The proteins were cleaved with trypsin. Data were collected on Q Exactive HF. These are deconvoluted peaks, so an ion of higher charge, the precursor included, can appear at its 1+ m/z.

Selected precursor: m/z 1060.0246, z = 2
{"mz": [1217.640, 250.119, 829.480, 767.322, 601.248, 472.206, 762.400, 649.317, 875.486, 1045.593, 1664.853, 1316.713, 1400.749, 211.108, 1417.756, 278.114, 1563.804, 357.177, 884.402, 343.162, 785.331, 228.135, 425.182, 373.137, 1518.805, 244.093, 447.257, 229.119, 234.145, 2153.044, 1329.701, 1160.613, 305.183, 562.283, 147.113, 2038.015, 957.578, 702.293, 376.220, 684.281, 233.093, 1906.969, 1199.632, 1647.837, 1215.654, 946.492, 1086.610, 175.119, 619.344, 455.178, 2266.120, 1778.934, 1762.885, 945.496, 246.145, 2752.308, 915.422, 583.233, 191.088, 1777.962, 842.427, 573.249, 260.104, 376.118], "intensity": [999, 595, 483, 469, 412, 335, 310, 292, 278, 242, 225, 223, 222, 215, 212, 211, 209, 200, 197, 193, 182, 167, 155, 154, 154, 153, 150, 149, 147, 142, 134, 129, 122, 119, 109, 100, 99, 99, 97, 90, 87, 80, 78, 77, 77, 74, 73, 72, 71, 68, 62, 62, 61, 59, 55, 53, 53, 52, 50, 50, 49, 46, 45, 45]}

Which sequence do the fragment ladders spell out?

Precursor m/z = 1060.0246, charge = 2+, neutral mass = 2118.035 Da.

y ladder from the C-terminus, baseline water + proton = 19.018:
y1 147.113: +128.095 = K
y2 234.145: +87.032 = S
y3 305.183: +71.038 = A
y4 376.220: +71.037 = A
y5 447.257: +71.037 = A
y6 562.283: +115.026 = D
y7 649.317: +87.034 = S
y8 762.400: +113.083 = L/I
y9 875.486: +113.086 = L/I
y11 1045.593: +170.107 = a gap consistent with A + V, or G + L/I
y12 1160.613: +115.020 = D
y13 1217.640: +57.027 = G
y14 1316.713: +99.073 = V
y15 1417.756: +101.043 = T
y16 1518.805: +101.049 = T
y17 1647.837: +129.032 = E
Beyond the last y ion, up to the whole peptide (MH+): 471.20 = an unread stretch

b ions: N-terminus first, starting mass one proton (1.007):
b2 229.119: +228.112 = a gap consistent with D + L/I, or E + V, or M + P
b3 357.177: +128.058 = Q
b4 472.206: +115.029 = D
b5 601.248: +129.042 = E
b6 702.293: +101.045 = T

Partial sequence: <228.112>QDETTVGD<170.107>LLSDAAASK. L = Leu or Ile.

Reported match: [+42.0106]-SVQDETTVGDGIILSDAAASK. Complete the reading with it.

228.112 Da is [+42.0106]-SV, whose residues add up to 228.111.
170.107 Da is GI, whose residues add up to 170.106.
The whole peptide comes to 2118.033 Da, against 2118.035 measured.

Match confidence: confident, 99%
Explained peaks: y1 at 147.113 | y2 at 234.145 | y3 at 305.183 | y4 at 376.220 | y5 at 447.257 | y6 at 562.283 | y7 at 649.317 | y8 at 762.400 | y9 at 875.486 | y11 at 1045.593 | y12 at 1160.613 | y13 at 1217.640 | y14 at 1316.713 | y15 at 1417.756 | y16 at 1518.805 | y17 at 1647.837 | y18 at 1762.885 | b2 at 229.119 | b3 at 357.177 | b4 at 472.206 | b5 at 601.248 | b6 at 702.293 | y13-18 at 1199.632 | b2-18 at 211.108 | b4-17 at 455.178 | b5-18 at 583.233 | b6-18 at 684.281 | b7-18 at 785.331 | b8-18 at 884.402 | a5 at 573.249 | int. VQ at 228.135 | int. QD at 244.093 | int. VQD at 343.162 | int. QDE at 373.137